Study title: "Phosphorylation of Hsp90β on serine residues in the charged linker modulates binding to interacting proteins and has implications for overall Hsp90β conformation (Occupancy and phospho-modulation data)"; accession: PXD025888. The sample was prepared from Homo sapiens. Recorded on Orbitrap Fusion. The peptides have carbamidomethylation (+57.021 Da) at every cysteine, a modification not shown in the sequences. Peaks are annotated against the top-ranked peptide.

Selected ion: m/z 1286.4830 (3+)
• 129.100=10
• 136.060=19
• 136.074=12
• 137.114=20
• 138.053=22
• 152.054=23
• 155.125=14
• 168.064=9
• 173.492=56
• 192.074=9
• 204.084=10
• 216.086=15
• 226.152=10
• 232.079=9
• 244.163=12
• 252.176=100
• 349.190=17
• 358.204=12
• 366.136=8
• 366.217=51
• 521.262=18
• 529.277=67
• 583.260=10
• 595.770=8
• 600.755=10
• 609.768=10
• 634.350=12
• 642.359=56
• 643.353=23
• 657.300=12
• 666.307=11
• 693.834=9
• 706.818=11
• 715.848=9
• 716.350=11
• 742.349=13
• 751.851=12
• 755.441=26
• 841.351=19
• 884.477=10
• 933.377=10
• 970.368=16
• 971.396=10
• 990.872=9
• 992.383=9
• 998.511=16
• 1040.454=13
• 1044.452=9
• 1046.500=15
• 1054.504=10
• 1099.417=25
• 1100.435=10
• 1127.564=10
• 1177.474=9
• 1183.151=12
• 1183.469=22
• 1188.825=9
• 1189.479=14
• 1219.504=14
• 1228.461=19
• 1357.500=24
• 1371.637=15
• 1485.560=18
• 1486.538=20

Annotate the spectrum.
y2 252.176
y4 529.277
y5 642.359
y3 366.217
y6 755.441
b9 1099.417
b11 1357.500
y5 isotope 643.353
y1-H2O 137.114
b10 1228.461
b7 841.351
b12 1485.560
y3-NH3 349.190
b8 970.368
y8 998.511
y11 1371.637
y1 155.125
imm(Y) 136.074
y7 884.477
y15-H3PO4++ 933.377
y9 1127.564
b9 isotope 1100.435
b5 583.260

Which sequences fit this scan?
TGEER[Label:13C(6)15N(4)]EEEEEEQIS[Phospho]ES[Phospho]ES[Phospho]EDEENEIIYNPK[Label:13C(6)15N(2)]
Confidence in the match: confident, 99%
Other candidates: none

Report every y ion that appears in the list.
y1, y2, y3, y4, y5, y6, y7, y8, y9 and y11.

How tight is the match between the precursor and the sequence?
By calculation the m/z is 1286.4837, which means an error of -0.5 ppm.

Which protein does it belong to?
Splicing factor 3A subunit 3 (SF3A3, Q12874), residues 352 to 381.

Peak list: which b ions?
b5, b7, b8, b9, b10, b11 and b12.